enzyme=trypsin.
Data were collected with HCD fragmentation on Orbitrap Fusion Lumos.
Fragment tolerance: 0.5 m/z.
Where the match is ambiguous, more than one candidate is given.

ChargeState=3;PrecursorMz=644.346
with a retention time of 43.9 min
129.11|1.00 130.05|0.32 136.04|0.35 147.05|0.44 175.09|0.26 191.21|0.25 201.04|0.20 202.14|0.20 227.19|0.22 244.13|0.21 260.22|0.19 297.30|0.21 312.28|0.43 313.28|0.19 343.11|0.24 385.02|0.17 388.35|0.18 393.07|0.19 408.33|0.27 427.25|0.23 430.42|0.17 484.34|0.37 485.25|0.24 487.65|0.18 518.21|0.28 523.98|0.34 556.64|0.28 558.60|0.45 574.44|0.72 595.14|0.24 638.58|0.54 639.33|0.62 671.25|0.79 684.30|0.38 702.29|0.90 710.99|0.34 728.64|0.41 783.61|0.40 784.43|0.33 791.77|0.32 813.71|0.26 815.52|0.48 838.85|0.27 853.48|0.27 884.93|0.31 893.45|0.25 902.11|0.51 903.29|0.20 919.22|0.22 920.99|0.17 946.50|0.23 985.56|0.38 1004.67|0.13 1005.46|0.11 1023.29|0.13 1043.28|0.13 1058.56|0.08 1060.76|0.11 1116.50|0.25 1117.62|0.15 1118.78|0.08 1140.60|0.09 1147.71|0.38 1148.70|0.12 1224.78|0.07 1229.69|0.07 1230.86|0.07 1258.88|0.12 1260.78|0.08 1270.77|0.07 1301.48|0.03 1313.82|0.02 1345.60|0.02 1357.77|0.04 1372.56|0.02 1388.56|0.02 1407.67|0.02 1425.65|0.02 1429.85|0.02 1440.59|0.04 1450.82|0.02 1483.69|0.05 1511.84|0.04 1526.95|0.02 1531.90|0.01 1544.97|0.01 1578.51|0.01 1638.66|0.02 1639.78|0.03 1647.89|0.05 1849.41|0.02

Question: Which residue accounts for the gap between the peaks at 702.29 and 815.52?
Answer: The spacing comes out at 113.23. That corresponds to leucine or isoleucine (L/I), residue mass 113.08.

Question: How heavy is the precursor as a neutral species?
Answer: 1930.016 Da [(m/z − 1.00728) × 3].

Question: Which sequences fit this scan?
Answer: KQVDEALSNMIQADKIK, secure, 99%

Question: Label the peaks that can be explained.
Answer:
- 129.11: b2++ or y1-H2O
- 147.05: y1
- 260.22: y2
- 388.35: y3
- 393.07: b7++
- 408.33: y7++
- 427.25: b8-H2O++
- 484.34: b9-H2O++
- 487.65: y13+++
- 558.60: b10++
- 574.44: y5 or y10++
- 638.58: prec-H2O+++
- 671.25: b6
- 702.29: y6
- 815.52: y7
- 853.48: b8-H2O
- 902.11: y16++
- 946.50: y8
- 985.56: b9
- 1060.76: y9
- 1116.50: b10
- 1117.62: b10 isotope
- 1147.71: y10
- 1148.70: y10 isotope
- 1229.69: b11
- 1260.78: y11
- 1313.82: y12-H2O
- 1357.77: b12